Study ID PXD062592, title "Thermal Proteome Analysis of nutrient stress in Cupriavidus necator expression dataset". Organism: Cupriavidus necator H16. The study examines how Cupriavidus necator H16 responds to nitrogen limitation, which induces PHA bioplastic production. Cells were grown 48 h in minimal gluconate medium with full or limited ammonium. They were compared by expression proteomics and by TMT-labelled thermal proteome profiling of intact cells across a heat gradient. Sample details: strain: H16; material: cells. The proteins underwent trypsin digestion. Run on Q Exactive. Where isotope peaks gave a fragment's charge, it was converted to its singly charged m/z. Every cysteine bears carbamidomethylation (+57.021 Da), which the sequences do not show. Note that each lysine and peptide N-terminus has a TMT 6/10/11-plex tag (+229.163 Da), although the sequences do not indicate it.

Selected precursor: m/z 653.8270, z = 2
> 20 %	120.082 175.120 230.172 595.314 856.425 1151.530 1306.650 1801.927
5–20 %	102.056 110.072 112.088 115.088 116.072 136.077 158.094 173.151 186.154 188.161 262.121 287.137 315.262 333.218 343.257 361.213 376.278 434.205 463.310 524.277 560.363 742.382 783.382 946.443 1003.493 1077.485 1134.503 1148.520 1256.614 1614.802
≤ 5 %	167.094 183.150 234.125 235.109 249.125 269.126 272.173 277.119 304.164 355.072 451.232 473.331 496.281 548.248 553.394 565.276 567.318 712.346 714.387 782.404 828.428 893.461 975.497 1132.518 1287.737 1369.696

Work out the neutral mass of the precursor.
The neutral mass is 1305.639 Da, from (m/z − 1.00728) × 2.

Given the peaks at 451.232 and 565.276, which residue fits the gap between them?
The difference is 114.044, which corresponds to asparagine (N), residue mass 114.043.

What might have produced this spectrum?
#1 MYAFNFER - 99%

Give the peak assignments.
230.172 cleaved tag | 1306.650 parent | 175.120 y(1) | 120.082 imm(F) | 595.314 b(3) | 856.425 b(5) | 361.213 b(1) | 742.382 b(4) | 136.077 imm(Y) | 946.443 y(7) | 524.277 b(2) | 333.218 a(1) | 158.094 y(1)-NH3 | 112.088 imm(R-NH3) | 262.121 FN internal | 783.382 y(6) | 102.056 imm(E) | 287.137 y(2)-NH3 | 434.205 y(3)-NH3 | 1003.493 b(6) | 548.248 y(4)-NH3 | 714.387 a(4) | 567.318 a(3) | 277.119 FE internal | 496.281 a(2) | 828.428 a(5) | 451.232 y(3) | 234.125 FN-CO internal | 249.125 FE-CO internal | 975.497 a(6) | 304.164 y(2) | 235.109 YA internal | 712.346 y(5) | 565.276 y(4)